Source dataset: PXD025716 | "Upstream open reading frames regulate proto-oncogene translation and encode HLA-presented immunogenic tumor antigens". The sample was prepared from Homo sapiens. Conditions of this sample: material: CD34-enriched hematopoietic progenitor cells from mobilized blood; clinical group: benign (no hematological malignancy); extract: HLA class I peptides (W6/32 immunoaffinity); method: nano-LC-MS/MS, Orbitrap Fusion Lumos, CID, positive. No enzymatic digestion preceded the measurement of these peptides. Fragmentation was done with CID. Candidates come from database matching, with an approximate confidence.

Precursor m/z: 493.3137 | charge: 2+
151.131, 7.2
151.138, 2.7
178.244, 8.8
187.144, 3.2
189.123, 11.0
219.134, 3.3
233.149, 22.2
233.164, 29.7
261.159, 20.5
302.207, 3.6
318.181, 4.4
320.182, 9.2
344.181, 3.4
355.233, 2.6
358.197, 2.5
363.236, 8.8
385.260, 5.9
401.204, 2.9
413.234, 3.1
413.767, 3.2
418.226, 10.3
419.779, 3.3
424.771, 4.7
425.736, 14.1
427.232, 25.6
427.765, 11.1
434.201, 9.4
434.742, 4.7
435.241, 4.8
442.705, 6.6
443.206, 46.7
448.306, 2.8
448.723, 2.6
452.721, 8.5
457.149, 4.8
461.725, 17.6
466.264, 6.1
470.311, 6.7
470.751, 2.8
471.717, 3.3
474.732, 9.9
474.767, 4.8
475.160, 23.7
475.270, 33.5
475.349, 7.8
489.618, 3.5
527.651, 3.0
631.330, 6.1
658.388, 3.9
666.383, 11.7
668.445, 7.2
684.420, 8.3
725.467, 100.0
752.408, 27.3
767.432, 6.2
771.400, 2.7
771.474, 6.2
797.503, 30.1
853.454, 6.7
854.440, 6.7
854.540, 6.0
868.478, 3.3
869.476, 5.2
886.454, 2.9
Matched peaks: y2 (189.123), y3 (302.207), y6 (668.445), y7 (725.467), y7++ (363.236), y8++ (419.779), b2 (261.159), b3 (318.181), b6 (684.420), b7 (797.503), b8++ (427.765), a2 (233.164)
Putative peptide: FLGPRIIGL
Probability correct: 0.99
Modifications: none | Formula: C48H80N12O10 | Error: +0.8 ppm | Cleavages seen: 6 of 8 | Source protein: Protein GAPT (GAPT, Q8N292) | Protein positions: 61-69 | Observed mass: 984.613 Da | Stretches of unproven order: P4-I6